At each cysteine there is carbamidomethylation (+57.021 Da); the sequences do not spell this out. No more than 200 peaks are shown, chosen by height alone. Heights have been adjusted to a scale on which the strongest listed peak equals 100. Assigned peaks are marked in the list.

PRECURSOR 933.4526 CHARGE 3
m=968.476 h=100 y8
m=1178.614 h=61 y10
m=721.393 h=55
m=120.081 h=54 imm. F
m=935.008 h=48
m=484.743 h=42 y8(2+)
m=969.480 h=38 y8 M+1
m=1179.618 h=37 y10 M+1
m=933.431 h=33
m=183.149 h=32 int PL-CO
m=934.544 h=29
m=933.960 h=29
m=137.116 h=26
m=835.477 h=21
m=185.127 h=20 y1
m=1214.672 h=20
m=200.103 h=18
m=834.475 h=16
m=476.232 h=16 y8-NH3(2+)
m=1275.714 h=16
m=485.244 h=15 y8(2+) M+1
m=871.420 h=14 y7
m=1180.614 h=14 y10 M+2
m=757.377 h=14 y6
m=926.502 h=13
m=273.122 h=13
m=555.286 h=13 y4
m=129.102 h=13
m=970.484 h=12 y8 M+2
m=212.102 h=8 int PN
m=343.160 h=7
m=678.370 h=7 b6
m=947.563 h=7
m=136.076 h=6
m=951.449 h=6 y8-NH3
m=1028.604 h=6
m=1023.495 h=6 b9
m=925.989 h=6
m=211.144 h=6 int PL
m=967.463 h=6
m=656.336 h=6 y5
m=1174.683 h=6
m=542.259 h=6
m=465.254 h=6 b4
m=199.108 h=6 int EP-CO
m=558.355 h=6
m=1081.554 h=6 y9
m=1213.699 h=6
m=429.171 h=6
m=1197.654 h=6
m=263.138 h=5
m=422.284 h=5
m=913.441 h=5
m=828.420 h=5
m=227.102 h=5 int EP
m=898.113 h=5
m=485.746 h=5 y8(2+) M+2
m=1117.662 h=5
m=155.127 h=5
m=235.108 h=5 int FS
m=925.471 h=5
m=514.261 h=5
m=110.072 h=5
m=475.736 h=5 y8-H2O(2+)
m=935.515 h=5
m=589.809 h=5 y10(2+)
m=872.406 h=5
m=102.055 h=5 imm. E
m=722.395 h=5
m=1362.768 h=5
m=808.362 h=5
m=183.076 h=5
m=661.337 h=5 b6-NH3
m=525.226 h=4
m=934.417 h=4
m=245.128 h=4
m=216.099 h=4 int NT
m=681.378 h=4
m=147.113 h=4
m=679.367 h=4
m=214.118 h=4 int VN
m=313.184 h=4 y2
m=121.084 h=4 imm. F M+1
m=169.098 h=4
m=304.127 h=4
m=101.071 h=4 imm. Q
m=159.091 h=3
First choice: NK[Label:13C(6)15N(2)]DVNVTEDFSFSEPLPNTTNQQR[Label:13C(6)15N(4)]
Reliability: very high
Chemical formula: C106[13C]12H182N28[15N]6O44
Precursor error: +3.1 ppm
Share of listed intensity explained: 52%
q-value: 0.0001
Organism: Homo sapiens
Order not shown by the fragments: N1-V4, N5-V6, T7-D9, F10-E14, N21-Q22

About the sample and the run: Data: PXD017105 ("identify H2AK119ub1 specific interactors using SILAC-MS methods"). This sample is of Homo sapiens origin. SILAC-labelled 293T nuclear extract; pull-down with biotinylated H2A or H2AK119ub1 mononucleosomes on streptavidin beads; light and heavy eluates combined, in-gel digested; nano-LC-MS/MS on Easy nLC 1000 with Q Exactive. Experimental condition: strain: HEK293T; material: nuclear extract pull-down; extract: mononucleosome pull-down, in-gel digest; bait: H2AK119ub1 mononucleosome and unmodified H2A mononucleosome mixed. Digestion was done with trypsin. Spectra were acquired by HCD fragmentation; the instrument was Q Exactive.